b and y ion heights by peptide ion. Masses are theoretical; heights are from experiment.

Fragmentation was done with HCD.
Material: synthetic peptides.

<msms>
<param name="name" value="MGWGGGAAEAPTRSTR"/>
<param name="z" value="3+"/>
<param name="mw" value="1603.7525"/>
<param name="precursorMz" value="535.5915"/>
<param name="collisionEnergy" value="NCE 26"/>
<data>
  <ion mz="615.813" intensity="100" ann="y13^2+"/>
  <ion mz="737.363" intensity="55" ann="y15^2+"/>
  <ion mz="587.302" intensity="29" ann="y12^2+"/>
  <ion mz="708.853" intensity="22" ann="y14^2+"/>
  <ion mz="558.791" intensity="9" ann="y11^2+"/>
  <ion mz="375.149" intensity="6" ann="b3"/>
  <ion mz="394.722" intensity="6" ann="y7^2+"/>
  <ion mz="432.170" intensity="5" ann="b4"/>
  <ion mz="494.762" intensity="5" ann="y9^2+"/>
  <ion mz="530.281" intensity="5" ann="y10^2+"/>
  <ion mz="189.069" intensity="4" ann="b2"/>
  <ion mz="459.244" intensity="2" ann="y8^2+"/>
</data>
</msms>

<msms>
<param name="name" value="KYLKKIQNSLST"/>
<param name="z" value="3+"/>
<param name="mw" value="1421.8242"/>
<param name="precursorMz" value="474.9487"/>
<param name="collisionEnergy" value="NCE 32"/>
<data>
  <ion mz="120.066" intensity="100" ann="y1"/>
  <ion mz="207.098" intensity="45" ann="y2"/>
  <ion mz="552.332" intensity="40" ann="b9^2+"/>
  <ion mz="608.874" intensity="31" ann="b10^2+"/>
  <ion mz="652.390" intensity="14" ann="b11^2+"/>
  <ion mz="405.250" intensity="13" ann="b3"/>
  <ion mz="533.345" intensity="10" ann="b4"/>
  <ion mz="292.166" intensity="9" ann="b2"/>
  <ion mz="508.816" intensity="5" ann="b8^2+"/>
  <ion mz="661.440" intensity="4" ann="b5"/>
  <ion mz="774.524" intensity="4" ann="b6"/>
  <ion mz="902.582" intensity="4" ann="b7"/>
  <ion mz="387.765" intensity="2" ann="b6^2+"/>
  <ion mz="451.795" intensity="2" ann="b7^2+"/>
  <ion mz="1016.625" intensity="2" ann="b8"/>
  <ion mz="1103.657" intensity="2" ann="b9"/>
  <ion mz="331.223" intensity="1" ann="b5^2+"/>
</data>
</msms>

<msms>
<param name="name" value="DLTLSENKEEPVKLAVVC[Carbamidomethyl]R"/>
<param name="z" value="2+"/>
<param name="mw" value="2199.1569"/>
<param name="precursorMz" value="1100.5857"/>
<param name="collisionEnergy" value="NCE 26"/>
<data>
  <ion mz="1041.624" intensity="100" ann="y9"/>
  <ion mz="1043.072" intensity="86" ann="y18^2+"/>
  <ion mz="1159.548" intensity="56" ann="b10"/>
  <ion mz="771.427" intensity="54" ann="y13^2+"/>
  <ion mz="879.464" intensity="46" ann="y15^2+"/>
  <ion mz="1170.666" intensity="43" ann="y10"/>
  <ion mz="1030.505" intensity="41" ann="b9"/>
  <ion mz="986.530" intensity="40" ann="y17^2+"/>
  <ion mz="604.324" intensity="36" ann="y5"/>
  <ion mz="1299.709" intensity="35" ann="y11"/>
  <ion mz="434.218" intensity="32" ann="y3"/>
  <ion mz="330.166" intensity="31" ann="b3"/>
  <ion mz="717.408" intensity="30" ann="y6"/>
  <ion mz="936.006" intensity="29" ann="y16^2+"/>
  <ion mz="175.119" intensity="28" ann="y1"/>
  <ion mz="335.150" intensity="25" ann="y2"/>
  <ion mz="845.503" intensity="24" ann="y7"/>
  <ion mz="533.286" intensity="22" ann="y4"/>
  <ion mz="835.948" intensity="22" ann="y14^2+"/>
  <ion mz="714.406" intensity="12" ann="y12^2+"/>
  <ion mz="901.463" intensity="10" ann="b8"/>
  <ion mz="443.250" intensity="9" ann="b4"/>
  <ion mz="773.368" intensity="9" ann="b7"/>
  <ion mz="530.282" intensity="8" ann="b5"/>
  <ion mz="659.325" intensity="6" ann="b6"/>
  <ion mz="229.118" intensity="5" ann="b2"/>
</data>
</msms>

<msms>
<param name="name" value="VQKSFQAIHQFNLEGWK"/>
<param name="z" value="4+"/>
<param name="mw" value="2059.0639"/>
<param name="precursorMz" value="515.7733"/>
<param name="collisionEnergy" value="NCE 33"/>
<data>
  <ion mz="390.214" intensity="100" ann="y3"/>
  <ion mz="519.256" intensity="69" ann="y4"/>
  <ion mz="147.113" intensity="64" ann="y1"/>
  <ion mz="579.788" intensity="57" ann="y9^2+"/>
  <ion mz="893.452" intensity="45" ann="y7"/>
  <ion mz="852.928" intensity="42" ann="y14^2+"/>
  <ion mz="228.134" intensity="41" ann="b2"/>
  <ion mz="632.340" intensity="37" ann="y5"/>
  <ion mz="746.383" intensity="30" ann="y6"/>
  <ion mz="671.849" intensity="27" ann="y11^2+"/>
  <ion mz="1021.510" intensity="27" ann="y8"/>
  <ion mz="714.873" intensity="25" ann="b12^2+"/>
  <ion mz="1158.569" intensity="25" ann="y9"/>
  <ion mz="333.192" intensity="24" ann="y2"/>
  <ion mz="520.288" intensity="24" ann="b9^2+"/>
  <ion mz="584.317" intensity="20" ann="b10^2+"/>
  <ion mz="657.851" intensity="18" ann="b11^2+"/>
  <ion mz="611.653" intensity="16" ann="y15^3+"/>
  <ion mz="809.412" intensity="11" ann="y13^2+"/>
  <ion mz="636.330" intensity="10" ann="y10^2+"/>
  <ion mz="735.878" intensity="10" ann="y12^2+"/>
  <ion mz="902.509" intensity="10" ann="b8"/>
  <ion mz="389.880" intensity="8" ann="b10^3+"/>
  <ion mz="789.425" intensity="8" ann="b7"/>
  <ion mz="443.261" intensity="6" ann="b4"/>
  <ion mz="1039.568" intensity="6" ann="b9"/>
  <ion mz="590.330" intensity="3" ann="b5"/>
  <ion mz="316.674" intensity="2" ann="y5^2+"/>
  <ion mz="356.229" intensity="2" ann="b3"/>
  <ion mz="359.698" intensity="2" ann="b6^2+"/>
  <ion mz="476.918" intensity="2" ann="b12^3+"/>
</data>
</msms>

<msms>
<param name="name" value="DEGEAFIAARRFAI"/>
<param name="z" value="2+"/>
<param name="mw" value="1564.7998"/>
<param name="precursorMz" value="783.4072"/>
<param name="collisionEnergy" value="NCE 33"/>
<data>
  <ion mz="725.894" intensity="100" ann="y13^2+"/>
  <ion mz="661.372" intensity="40" ann="y12^2+"/>
  <ion mz="568.340" intensity="22" ann="y10^2+"/>
  <ion mz="245.077" intensity="21" ann="b2"/>
  <ion mz="302.098" intensity="13" ann="b3"/>
  <ion mz="431.141" intensity="12" ann="b4"/>
  <ion mz="502.178" intensity="12" ann="b5"/>
  <ion mz="649.246" intensity="9" ann="b6"/>
  <ion mz="608.807" intensity="7" ann="b11^2+"/>
  <ion mz="717.860" intensity="7" ann="b13^2+"/>
  <ion mz="506.309" intensity="6" ann="y4"/>
  <ion mz="1060.506" intensity="5" ann="b10"/>
  <ion mz="1064.636" intensity="4" ann="y9"/>
</data>
</msms>

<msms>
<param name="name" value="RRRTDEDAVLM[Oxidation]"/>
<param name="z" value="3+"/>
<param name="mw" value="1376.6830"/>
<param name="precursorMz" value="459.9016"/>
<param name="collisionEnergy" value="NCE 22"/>
<data>
  <ion mz="606.826" intensity="100" ann="b10^2+"/>
  <ion mz="550.284" intensity="72" ann="b9^2+"/>
  <ion mz="166.053" intensity="46" ann="y1"/>
  <ion mz="279.137" intensity="22" ann="y2"/>
  <ion mz="465.231" intensity="11" ann="b7^2+"/>
  <ion mz="500.750" intensity="9" ann="b8^2+"/>
  <ion mz="343.196" intensity="4" ann="b5^2+"/>
  <ion mz="449.243" intensity="2" ann="y4"/>
  <ion mz="407.718" intensity="1" ann="b6^2+"/>
</data>
</msms>

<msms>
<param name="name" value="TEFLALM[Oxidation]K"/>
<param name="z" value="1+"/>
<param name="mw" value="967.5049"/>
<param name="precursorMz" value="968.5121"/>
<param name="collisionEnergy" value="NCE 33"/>
<data>
  <ion mz="378.166" intensity="100" ann="b3"/>
  <ion mz="562.287" intensity="73" ann="b5"/>
  <ion mz="294.148" intensity="53" ann="y2"/>
  <ion mz="231.098" intensity="42" ann="b2"/>
  <ion mz="491.250" intensity="37" ann="b4"/>
  <ion mz="407.232" intensity="36" ann="y3"/>
  <ion mz="478.269" intensity="28" ann="y4"/>
  <ion mz="675.371" intensity="23" ann="b6"/>
  <ion mz="147.113" intensity="14" ann="y1"/>
</data>
</msms>

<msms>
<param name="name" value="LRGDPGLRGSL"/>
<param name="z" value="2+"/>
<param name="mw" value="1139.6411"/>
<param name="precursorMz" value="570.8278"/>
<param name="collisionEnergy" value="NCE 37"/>
<data>
  <ion mz="442.241" intensity="100" ann="b4"/>
  <ion mz="699.415" intensity="84" ann="y7"/>
  <ion mz="514.286" intensity="52" ann="y10^2+"/>
  <ion mz="596.315" intensity="9" ann="b6"/>
  <ion mz="270.192" intensity="5" ann="b2"/>
  <ion mz="433.254" intensity="5" ann="b8^2+"/>
  <ion mz="709.399" intensity="5" ann="b7"/>
  <ion mz="871.463" intensity="5" ann="y9"/>
  <ion mz="132.102" intensity="3" ann="y1"/>
  <ion mz="219.134" intensity="3" ann="y2"/>
  <ion mz="505.281" intensity="3" ann="b10^2+"/>
  <ion mz="327.214" intensity="2" ann="b3"/>
  <ion mz="350.211" intensity="2" ann="y7^2+"/>
  <ion mz="432.257" intensity="2" ann="y4"/>
  <ion mz="602.362" intensity="2" ann="y6"/>
</data>
</msms>

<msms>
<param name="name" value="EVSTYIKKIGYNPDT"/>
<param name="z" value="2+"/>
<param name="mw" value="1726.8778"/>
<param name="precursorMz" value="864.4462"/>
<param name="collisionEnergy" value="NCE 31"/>
<data>
  <ion mz="332.145" intensity="100" ann="y3"/>
  <ion mz="804.917" intensity="31" ann="b14^2+"/>
  <ion mz="1035.547" intensity="29" ann="y9"/>
  <ion mz="750.391" intensity="24" ann="y13^2+"/>
  <ion mz="1148.631" intensity="24" ann="y10"/>
  <ion mz="229.118" intensity="22" ann="b2"/>
  <ion mz="907.452" intensity="22" ann="y8"/>
  <ion mz="120.066" intensity="20" ann="y1"/>
  <ion mz="1396.747" intensity="20" ann="b12"/>
  <ion mz="446.188" intensity="18" ann="y4"/>
  <ion mz="1282.704" intensity="16" ann="b11"/>
  <ion mz="949.535" intensity="13" ann="b8"/>
  <ion mz="1062.619" intensity="13" ann="b9"/>
  <ion mz="580.261" intensity="11" ann="b5"/>
  <ion mz="698.877" intensity="11" ann="b12^2+"/>
  <ion mz="1311.694" intensity="11" ann="y11"/>
  <ion mz="417.198" intensity="9" ann="b4"/>
  <ion mz="656.351" intensity="9" ann="y11^2+"/>
  <ion mz="706.875" intensity="9" ann="y12^2+"/>
  <ion mz="779.357" intensity="9" ann="y7"/>
  <ion mz="693.345" intensity="7" ann="b6"/>
  <ion mz="799.925" intensity="7" ann="y14^2+"/>
  <ion mz="1499.774" intensity="7" ann="y13"/>
  <ion mz="235.092" intensity="4" ann="y2"/>
  <ion mz="316.150" intensity="4" ann="b3"/>
  <ion mz="1412.742" intensity="4" ann="y12"/>
</data>
</msms>

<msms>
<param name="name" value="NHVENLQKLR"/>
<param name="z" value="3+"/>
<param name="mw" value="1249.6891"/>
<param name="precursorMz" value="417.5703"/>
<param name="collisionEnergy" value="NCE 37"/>
<data>
  <ion mz="416.298" intensity="100" ann="y3"/>
  <ion mz="252.109" intensity="93" ann="b2"/>
  <ion mz="175.119" intensity="77" ann="y1"/>
  <ion mz="544.357" intensity="69" ann="y4"/>
  <ion mz="288.203" intensity="57" ann="y2"/>
  <ion mz="351.178" intensity="43" ann="b3"/>
  <ion mz="480.220" intensity="43" ann="b4"/>
  <ion mz="594.263" intensity="29" ann="b5"/>
  <ion mz="771.484" intensity="20" ann="y6"/>
  <ion mz="657.441" intensity="15" ann="y5"/>
  <ion mz="900.526" intensity="11" ann="y7"/>
  <ion mz="707.347" intensity="5" ann="b6"/>
  <ion mz="386.245" intensity="4" ann="y6^2+"/>
  <ion mz="208.653" intensity="3" ann="y3^2+"/>
  <ion mz="329.224" intensity="3" ann="y5^2+"/>
  <ion mz="450.767" intensity="3" ann="y7^2+"/>
  <ion mz="240.614" intensity="2" ann="b4^2+"/>
  <ion mz="500.301" intensity="2" ann="y8^2+"/>
  <ion mz="999.595" intensity="2" ann="y8"/>
  <ion mz="272.682" intensity="1" ann="y4^2+"/>
</data>
</msms>

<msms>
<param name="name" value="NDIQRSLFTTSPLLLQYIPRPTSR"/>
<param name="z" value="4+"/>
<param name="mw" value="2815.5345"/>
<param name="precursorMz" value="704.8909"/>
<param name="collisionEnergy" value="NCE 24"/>
<data>
  <ion mz="777.462" intensity="100" ann="y13^2+"/>
  <ion mz="518.644" intensity="27" ann="y13^3+"/>
  <ion mz="820.978" intensity="23" ann="y14^2+"/>
  <ion mz="871.502" intensity="19" ann="y15^2+"/>
  <ion mz="615.851" intensity="12" ann="y10^2+"/>
  <ion mz="672.393" intensity="12" ann="y11^2+"/>
  <ion mz="827.437" intensity="12" ann="b7"/>
  <ion mz="922.025" intensity="12" ann="y16^2+"/>
  <ion mz="538.280" intensity="8" ann="b9^2+"/>
  <ion mz="547.654" intensity="8" ann="y14^3+"/>
  <ion mz="616.353" intensity="8" ann="y5"/>
  <ion mz="728.935" intensity="8" ann="y12^2+"/>
  <ion mz="825.467" intensity="8" ann="y21^3+"/>
  <ion mz="863.162" intensity="8" ann="y22^3+"/>
  <ion mz="974.505" intensity="8" ann="b8"/>
  <ion mz="230.077" intensity="4" ann="b2"/>
  <ion mz="487.756" intensity="4" ann="b8^2+"/>
  <ion mz="559.309" intensity="4" ann="y9^2+"/>
  <ion mz="632.320" intensity="4" ann="b11^2+"/>
  <ion mz="995.560" intensity="4" ann="y17^2+"/>
  <ion mz="1263.633" intensity="4" ann="b11"/>
</data>
</msms>

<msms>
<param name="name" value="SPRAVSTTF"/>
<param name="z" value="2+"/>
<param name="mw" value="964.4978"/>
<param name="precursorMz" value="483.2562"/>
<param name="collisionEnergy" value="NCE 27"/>
<data>
  <ion mz="800.426" intensity="100" ann="b8"/>
  <ion mz="166.086" intensity="95" ann="y1"/>
  <ion mz="699.378" intensity="62" ann="b7"/>
  <ion mz="267.134" intensity="46" ann="y2"/>
  <ion mz="511.299" intensity="27" ann="b5"/>
  <ion mz="598.331" intensity="23" ann="b6"/>
  <ion mz="341.193" intensity="8" ann="b3"/>
  <ion mz="185.092" intensity="3" ann="b2"/>
  <ion mz="368.182" intensity="3" ann="y3"/>
  <ion mz="256.153" intensity="2" ann="b5^2+"/>
  <ion mz="299.669" intensity="2" ann="b6^2+"/>
  <ion mz="412.230" intensity="1" ann="b4"/>
  <ion mz="455.214" intensity="1" ann="y4"/>
</data>
</msms>